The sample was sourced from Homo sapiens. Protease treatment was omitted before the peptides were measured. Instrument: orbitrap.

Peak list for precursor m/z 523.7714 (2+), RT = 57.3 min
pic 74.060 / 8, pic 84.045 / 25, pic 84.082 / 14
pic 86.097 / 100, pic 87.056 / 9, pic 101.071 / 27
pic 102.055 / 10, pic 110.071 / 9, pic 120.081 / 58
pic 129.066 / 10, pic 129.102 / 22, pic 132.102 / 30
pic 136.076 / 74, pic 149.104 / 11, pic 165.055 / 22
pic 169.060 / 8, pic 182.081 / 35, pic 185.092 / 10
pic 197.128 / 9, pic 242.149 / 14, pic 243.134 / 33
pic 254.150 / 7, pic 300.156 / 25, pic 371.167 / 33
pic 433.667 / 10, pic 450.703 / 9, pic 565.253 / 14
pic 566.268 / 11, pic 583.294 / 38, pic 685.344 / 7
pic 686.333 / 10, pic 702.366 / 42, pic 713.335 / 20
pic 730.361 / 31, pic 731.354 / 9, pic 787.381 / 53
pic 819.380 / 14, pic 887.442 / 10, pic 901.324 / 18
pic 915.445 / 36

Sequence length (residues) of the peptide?
It has 9 residues.

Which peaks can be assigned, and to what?
74.060 (T immonium), 84.045 (Q-NH3 immonium), 86.097 (L/I immonium), 87.056 (a1), 101.071 (Q immonium), 120.081 (F immonium), 132.102 (y1), 242.149 (y2-H2O), 243.134 (y2-NH3), 300.156 (y3-NH3), 566.268 (b5-NH3), 583.294 (b5), 702.366 (a6), 713.335 (b6-NH3), 730.361 (b6), 787.381 (b7), 887.442 (a8), 915.445 (b8)

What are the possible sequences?
NPRNTFGQL
Probability: 99%

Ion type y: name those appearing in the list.
y1.

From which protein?
Potassium channel subfamily U member 1 (KCNU1, A8MYU2), residues 977 to 985.